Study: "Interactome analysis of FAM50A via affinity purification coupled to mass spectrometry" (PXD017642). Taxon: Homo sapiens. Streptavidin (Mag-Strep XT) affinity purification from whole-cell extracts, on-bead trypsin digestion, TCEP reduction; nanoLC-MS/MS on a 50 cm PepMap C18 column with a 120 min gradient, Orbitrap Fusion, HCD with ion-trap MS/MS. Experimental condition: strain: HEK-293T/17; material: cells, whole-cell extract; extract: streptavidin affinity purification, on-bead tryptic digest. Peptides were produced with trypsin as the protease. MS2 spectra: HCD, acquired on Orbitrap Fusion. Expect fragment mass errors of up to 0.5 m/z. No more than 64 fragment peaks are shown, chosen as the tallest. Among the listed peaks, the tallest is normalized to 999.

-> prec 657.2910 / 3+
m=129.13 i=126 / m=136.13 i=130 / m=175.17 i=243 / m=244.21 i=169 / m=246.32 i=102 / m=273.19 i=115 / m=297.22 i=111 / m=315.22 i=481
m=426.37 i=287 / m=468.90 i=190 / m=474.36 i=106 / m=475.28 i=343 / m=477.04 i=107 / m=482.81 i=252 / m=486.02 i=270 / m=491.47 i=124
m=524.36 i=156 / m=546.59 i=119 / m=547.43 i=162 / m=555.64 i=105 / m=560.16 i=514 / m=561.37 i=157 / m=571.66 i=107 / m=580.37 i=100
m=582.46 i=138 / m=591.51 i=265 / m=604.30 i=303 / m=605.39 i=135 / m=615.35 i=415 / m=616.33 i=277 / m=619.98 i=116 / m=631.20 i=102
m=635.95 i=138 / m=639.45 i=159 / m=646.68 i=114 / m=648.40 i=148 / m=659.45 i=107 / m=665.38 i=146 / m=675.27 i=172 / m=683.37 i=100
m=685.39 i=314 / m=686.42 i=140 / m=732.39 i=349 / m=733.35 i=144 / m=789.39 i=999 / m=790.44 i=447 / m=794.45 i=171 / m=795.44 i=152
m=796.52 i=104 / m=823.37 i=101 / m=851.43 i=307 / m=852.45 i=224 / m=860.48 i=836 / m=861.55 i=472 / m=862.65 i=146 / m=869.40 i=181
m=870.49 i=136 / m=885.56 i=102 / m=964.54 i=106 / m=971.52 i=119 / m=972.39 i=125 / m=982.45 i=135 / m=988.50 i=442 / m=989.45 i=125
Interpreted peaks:
m/z 175.17: y1 +R
m/z 475.28: y5
m/z 604.30: y6 +E
m/z 675.27: y7 +A
m/z 732.39: y8 +G
m/z 789.39: y9 +G
m/z 860.48: y10 +A
m/z 988.50: y11 +Q
m/z 685.39: b7
m/z 869.40: b9 +PS
m/z 982.45: b10 +L
m/z 591.51: b12++ +QA
m/z 619.98: b13++ +G
m/z 648.40: b14++ +G
m/z 273.19: y2-NH3
m/z 851.43: b9-H2O
m/z 482.81: b10-H2O++
m/z 582.46: b12-H2O++
m/z 639.45: b14-H2O++
m/z 605.39: y6 iso1
m/z 686.42: b7 iso1
m/z 733.35: y8 iso1
m/z 790.44: y9 iso1
m/z 861.55: y10 iso1
m/z 989.45: y11 iso1
Best candidate: GHNSSN[Deamidated]SPSLQAGGAEGAGDR (toss-up); else GHN[Deamidated]SSNSPSLQAGGAEGAGDR (long shot)
Too few site-determining ions to place the modification firmly.
Protein match: Isoform 6 of Ankyrin repeat and KH domain-containing protein 1 (ANKHD1, Q8IWZ3-6); Position in protein: 2592-2612